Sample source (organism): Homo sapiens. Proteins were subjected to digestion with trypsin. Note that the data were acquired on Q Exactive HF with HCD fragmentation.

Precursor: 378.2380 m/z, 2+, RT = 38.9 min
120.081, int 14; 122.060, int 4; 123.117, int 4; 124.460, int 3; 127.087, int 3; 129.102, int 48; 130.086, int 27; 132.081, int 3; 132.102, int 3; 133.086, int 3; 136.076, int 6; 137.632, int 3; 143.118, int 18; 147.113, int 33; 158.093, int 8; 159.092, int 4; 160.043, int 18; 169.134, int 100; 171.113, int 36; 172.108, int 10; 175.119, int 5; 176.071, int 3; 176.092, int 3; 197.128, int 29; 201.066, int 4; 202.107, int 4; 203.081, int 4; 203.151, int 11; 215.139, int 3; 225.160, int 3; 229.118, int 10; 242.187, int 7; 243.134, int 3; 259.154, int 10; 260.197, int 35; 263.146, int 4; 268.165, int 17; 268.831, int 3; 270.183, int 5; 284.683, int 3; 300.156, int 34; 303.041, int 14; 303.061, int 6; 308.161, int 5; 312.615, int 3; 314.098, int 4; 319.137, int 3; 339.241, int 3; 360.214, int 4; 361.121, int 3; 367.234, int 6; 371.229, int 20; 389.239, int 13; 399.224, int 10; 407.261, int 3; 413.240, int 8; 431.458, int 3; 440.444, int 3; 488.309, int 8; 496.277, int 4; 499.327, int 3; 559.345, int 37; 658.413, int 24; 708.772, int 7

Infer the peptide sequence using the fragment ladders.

Precursor neutral mass is 754.461 Da (m/z 378.2380, charge state 2+).

y ladder as read from the C-terminus, with water plus a proton (19.018) as the base:
y1 147.113: +128.095 = K
y2 260.197: +113.084 = L/I
y3 389.239: +129.042 = E
y4 488.309: +99.070 = V
y5 559.345: +71.036 = A
y6 658.413: +99.068 = V
The whole peptide (MH+) lies 97.06 above the last y ion, matching P

Starting from a proton (1.007), the b series reads from the N-terminus:
b2 197.128: +196.121 = a gap that may be P + V (this step gives no order)
b3 268.165: +71.037 = A
b4 367.234: +99.069 = V
b5 496.277: +129.043 = E
Spacing between the final b ion and MH+ minus water: 241.18 = a gap that may be K + L/I (this step gives no order)

Sequence matched: PVAVELK (theoretical mass 754.459 Da). The mass differences alone cannot distinguish L from I.

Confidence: 99%
Interpreted peaks: y1+ 147.113; y2+ 260.197; y3+ 389.239; y4+ 488.309; y5+ 559.345; y6+ 658.413; b2+ 197.128; b3+ 268.165; b4+ 367.234; b5+ 496.277; y1-H2O+ 129.102; y1-NH3+ 130.086; y2-H2O+ 242.187; y3-H2O+ 371.229; a2+ 169.134; a4+ 339.241; VA-CO internal 143.118; VA internal 171.113; EL-CO internal 215.139; VE internal 229.118; EL internal 243.134; VAV internal 270.183; AVE internal 300.156; VAVE internal 399.224; AVEL internal 413.240